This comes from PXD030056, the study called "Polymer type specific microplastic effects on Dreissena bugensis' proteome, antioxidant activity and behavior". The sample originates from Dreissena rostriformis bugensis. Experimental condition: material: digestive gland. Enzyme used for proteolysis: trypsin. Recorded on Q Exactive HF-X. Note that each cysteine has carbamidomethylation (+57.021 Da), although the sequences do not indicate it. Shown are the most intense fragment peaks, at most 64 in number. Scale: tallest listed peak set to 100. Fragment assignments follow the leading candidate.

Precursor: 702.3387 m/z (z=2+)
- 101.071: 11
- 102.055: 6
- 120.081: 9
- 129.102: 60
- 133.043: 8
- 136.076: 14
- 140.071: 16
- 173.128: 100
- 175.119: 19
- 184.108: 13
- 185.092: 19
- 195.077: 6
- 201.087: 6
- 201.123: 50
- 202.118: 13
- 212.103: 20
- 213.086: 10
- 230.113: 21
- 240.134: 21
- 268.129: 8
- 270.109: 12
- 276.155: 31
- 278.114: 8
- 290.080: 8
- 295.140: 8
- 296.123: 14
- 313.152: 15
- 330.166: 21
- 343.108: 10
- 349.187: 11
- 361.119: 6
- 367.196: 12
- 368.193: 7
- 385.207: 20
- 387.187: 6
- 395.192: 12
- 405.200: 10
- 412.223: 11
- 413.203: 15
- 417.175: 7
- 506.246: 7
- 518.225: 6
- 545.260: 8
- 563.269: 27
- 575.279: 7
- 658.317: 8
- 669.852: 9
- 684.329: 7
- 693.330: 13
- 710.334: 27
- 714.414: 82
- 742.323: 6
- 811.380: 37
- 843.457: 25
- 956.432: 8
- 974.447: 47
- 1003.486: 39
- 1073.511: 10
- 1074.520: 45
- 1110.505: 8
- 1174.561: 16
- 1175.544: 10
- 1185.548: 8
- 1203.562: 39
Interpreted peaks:
y1: 175.119
y6: 714.414
y7: 843.457
y8: 1003.486
y9: 1074.520
y10: 1203.562
b2: 201.123
b3: 330.166
y10-H2O: 1185.548
a2: 173.128
int EAC-H2O: 343.108
int EAC: 361.119
imm E: 102.055
imm C(cam): 133.043
Peptide candidates:
1) TVEACEPTEVLR | 0.90
Formula: C58H98N16O22S; Calculated mass: 1402.6762 Da; Error: -9.5 ppm; Source protein: 3'(2'),5'-bisphosphate nucleotidase 1 (DPMN_095402, A0A9D4L9D6); Precursor neutral mass: 1402.663 Da